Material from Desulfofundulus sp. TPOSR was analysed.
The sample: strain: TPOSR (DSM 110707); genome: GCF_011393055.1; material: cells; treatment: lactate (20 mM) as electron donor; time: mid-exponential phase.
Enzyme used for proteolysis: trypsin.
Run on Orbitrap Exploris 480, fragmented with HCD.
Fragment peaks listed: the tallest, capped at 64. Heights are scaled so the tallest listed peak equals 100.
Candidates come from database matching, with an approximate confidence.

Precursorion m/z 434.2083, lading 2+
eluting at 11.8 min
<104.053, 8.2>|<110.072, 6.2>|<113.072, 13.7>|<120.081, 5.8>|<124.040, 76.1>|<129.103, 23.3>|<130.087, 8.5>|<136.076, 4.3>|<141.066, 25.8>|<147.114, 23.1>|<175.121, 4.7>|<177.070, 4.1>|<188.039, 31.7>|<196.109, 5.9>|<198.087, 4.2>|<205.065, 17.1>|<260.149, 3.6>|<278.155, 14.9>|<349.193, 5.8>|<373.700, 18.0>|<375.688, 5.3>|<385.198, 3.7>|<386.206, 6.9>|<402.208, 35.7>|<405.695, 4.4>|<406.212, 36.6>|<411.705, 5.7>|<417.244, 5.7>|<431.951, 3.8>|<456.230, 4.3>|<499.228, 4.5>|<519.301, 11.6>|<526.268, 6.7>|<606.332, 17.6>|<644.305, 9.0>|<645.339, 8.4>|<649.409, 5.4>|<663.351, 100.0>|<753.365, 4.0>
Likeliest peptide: GM(+15.99)GSLGAMK
How sure: 99%
Modifications: oxidation on M2 | Calculated monoisotopic mass: 866.3990 Da | Matched intensity: 65% | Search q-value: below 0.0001 | Observed mass: 866.402 Da | Order taken from the database: none
Peak identities:
<104.053, 8.2> <M immonium>|<110.072, 6.2> <n/a>|<113.072, 13.7> <n/a>|<120.081, 5.8> <n/a>|<124.040, 76.1> <n/a>|<129.103, 23.3> <y1-H2O>|<130.087, 8.5> <y1-NH3>|<136.076, 4.3> <n/a>|<141.066, 25.8> <b2-CH4SO>|<147.114, 23.1> <y1>|<175.121, 4.7> <n/a>|<177.070, 4.1> <a2>|<188.039, 31.7> <n/a>|<196.109, 5.9> <n/a>|<198.087, 4.2> <b3-CH4SO>|<205.065, 17.1> <b2>|<260.149, 3.6> <y5 2+>|<278.155, 14.9> <y2>|<349.193, 5.8> <y3>|<373.700, 18.0> <y8-CH4SO 2+>|<375.688, 5.3> <n/a>|<385.198, 3.7> <n/a>|<386.206, 6.9> <n/a>|<402.208, 35.7> <precursor-CH4SO 2+>|<405.695, 4.4> <y8 2+>|<406.212, 36.6> <y4>|<411.705, 5.7> <n/a>|<417.244, 5.7> <n/a>|<431.951, 3.8> <n/a>|<456.230, 4.3> <n/a>|<499.228, 4.5> <n/a>|<519.301, 11.6> <y5>|<526.268, 6.7> <b7-CH4SO>|<606.332, 17.6> <y6>|<644.305, 9.0> <n/a>|<645.339, 8.4> <y7-H2O>|<649.409, 5.4> <n/a>|<663.351, 100.0> <y7>|<753.365, 4.0> <n/a>